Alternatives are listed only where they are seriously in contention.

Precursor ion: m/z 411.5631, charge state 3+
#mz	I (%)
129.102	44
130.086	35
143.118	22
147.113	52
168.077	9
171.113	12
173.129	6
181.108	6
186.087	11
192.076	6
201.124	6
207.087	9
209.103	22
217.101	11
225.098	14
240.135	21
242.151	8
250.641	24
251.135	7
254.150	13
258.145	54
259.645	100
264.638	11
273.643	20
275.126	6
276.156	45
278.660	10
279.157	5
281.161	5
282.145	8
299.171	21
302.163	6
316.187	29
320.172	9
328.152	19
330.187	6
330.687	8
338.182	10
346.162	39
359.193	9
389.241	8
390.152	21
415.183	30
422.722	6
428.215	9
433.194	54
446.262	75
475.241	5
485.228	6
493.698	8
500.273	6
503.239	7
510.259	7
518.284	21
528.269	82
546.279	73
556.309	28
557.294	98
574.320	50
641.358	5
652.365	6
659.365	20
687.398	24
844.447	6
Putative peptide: AHHSLIQGIEK (99%)
Mods: none
Molecular formula: C54H89N17O16
Monoisotopic mass: 1231.6673 Da
Precursor error: +0.1 ppm
Explained intensity: 78%
Bonds covered: 9 of 10
From protein: Thymosin beta (RvY_15927-1, A0A1D1VZP6)
Residues: 78-88
Protein's organism: Ramazzottius varieornatus
Ions assigned:
y5-NH3	557.294
b5-H2O	528.269
y4	446.262
b5	546.279
b4	433.194
y2-H2O	258.145
y1	147.113
y5	574.320
y2	276.156
y1-H2O	129.102
b3	346.162
y1-NH3	130.086
b4-H2O	415.183
y5-H2O	556.309
y6	687.398
b2	209.103
int(GI-CO)	143.118
int(IQG)	299.171
a5	518.284
b6	659.365
b5 2+	273.643
b3-H2O	328.152
int(HS)	225.098
int(GI)	171.113
int(QG)	186.087
b4 2+	217.101
b5-H2O 2+	264.638
int(HSL)	338.182
y5-H2O 2+	278.660
int(QGIE)	428.215
int(HS-H2O)	207.087
int(HSL-H2O)	320.172
y3	389.241
int(IQ)	242.151
b6 2+	330.187
b8 2+	422.722
int(SL)	201.124
int(HH)	275.126
a2	181.108
b8	844.447
int(SL-CO)	173.129
int(HHSL)	475.241
b6-H2O	641.358

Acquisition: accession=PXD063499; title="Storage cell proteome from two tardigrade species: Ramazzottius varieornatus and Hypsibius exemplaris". Organisms in this study: Ramazzottius varieornatus and Hypsibius exemplaris. Two tardigrade species with different desiccation tolerance were compared by proteomics of their isolated storage cells, aiming to identify protein differences that could explain the tolerance disparity. Storage cells were isolated from starved adult animals of each species. enzyme=trypsin. Run on Orbitrap Exploris 480, fragmented with HCD.